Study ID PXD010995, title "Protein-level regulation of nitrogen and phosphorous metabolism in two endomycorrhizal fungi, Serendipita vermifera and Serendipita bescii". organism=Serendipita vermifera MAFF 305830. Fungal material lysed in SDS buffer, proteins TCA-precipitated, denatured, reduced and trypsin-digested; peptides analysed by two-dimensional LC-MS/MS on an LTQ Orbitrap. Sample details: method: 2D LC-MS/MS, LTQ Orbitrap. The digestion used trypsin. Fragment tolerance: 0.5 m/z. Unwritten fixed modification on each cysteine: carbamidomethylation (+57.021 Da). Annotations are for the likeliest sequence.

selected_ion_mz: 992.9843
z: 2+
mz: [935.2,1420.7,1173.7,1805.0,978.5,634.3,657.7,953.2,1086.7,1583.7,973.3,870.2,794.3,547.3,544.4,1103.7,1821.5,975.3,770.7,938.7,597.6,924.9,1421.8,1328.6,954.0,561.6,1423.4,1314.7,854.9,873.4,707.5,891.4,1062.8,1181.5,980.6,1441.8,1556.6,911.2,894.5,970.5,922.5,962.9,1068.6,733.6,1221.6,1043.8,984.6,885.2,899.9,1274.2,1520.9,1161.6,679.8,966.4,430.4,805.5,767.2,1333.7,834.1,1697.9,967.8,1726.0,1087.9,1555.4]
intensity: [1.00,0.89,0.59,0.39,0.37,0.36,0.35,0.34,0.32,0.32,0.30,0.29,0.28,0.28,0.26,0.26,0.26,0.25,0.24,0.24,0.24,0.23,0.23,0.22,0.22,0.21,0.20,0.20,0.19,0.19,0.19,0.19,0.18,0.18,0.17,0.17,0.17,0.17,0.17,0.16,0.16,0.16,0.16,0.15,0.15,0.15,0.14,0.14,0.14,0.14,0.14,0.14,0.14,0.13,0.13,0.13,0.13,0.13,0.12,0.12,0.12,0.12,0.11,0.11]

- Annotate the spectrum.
  y4 (430.4); y5 +N (544.4); y6 +L (657.7); y7 +L (770.7); y10 +NSD (1086.7); y11 +S (1173.7); y12 +C (1333.7); y13 +S (1420.7); y14 +Y (1583.7); y16^2 +NT (899.9); b12 (1328.6); b13 +L (1441.8); b16 +NGL (1726.0); y10-18 (1068.6); b5-18 (547.3); b6-18 (634.3); b7-18 (794.3); y10 M+1 (1087.9); y13 M+1 (1421.8)

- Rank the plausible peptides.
  VSNTYSCSNSDLLNGLLK [secure]